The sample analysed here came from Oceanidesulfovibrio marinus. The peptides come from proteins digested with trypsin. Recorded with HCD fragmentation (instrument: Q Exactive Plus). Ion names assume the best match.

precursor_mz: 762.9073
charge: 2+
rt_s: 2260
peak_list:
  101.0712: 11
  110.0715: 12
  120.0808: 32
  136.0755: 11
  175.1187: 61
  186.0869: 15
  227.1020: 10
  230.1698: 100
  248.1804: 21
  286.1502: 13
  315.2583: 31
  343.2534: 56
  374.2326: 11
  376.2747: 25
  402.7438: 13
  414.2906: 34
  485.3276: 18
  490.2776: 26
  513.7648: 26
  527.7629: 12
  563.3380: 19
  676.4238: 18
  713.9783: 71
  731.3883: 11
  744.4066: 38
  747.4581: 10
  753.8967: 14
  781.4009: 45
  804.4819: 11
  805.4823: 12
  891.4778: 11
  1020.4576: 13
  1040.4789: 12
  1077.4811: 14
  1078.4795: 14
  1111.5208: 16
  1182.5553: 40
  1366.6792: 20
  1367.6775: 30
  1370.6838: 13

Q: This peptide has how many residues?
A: Residue count: 12.

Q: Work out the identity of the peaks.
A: 175.1187: y1 +R, 781.4009: y6, 1040.4789: y9 +GSD, 1111.5208: y10 +A, 1182.5553: y11 +A, 343.2534: b1 +(tmt)-I, 414.2906: b2 +A, 485.3276: b3 +A, 744.4066: b6 +GSD, 891.4778: b7 +F, 286.1502: y2-NH3, 315.2583: a1, 753.8967: p-H2O 2+, 101.0712: immonium Q, 120.0808: immonium F, 230.1698: intact tag

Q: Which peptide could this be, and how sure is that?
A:
* (tmt)-IAAGSDFMSIQR [very high]

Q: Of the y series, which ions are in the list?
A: y1, y6, y9, y10 and y11.

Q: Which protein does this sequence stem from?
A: Translocation and assembly module TamB C-terminal domain-containing protein (E8L03_14915, A0ABX6NHN5), residues 1442 to 1453; it is shared, with other genes numbering 1.